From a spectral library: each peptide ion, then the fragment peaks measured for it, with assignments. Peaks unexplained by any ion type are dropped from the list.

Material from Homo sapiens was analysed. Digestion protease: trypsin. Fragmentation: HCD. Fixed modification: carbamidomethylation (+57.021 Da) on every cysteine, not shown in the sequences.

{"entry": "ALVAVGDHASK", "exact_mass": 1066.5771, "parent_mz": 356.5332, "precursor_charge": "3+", "mz_array": [74.061,84.082,86.097,110.072,129.103,130.087,147.113,157.134,185.129,310.118,381.150,442.243,614.290,713.360,784.394], "intensity_array": [0.203,0.244,1.000,0.272,0.238,0.114,0.185,0.490,0.190,0.037,0.052,0.072,0.219,0.094,0.068], "annotation": ["y1++","Imm-K-NH3","Imm-L/I","Imm-H","y1-H2O","y1-NH3","y1","a2","b2","internal GDH","internal GDHA","y4","y6","y7","y8"]}
Est. probability: 99%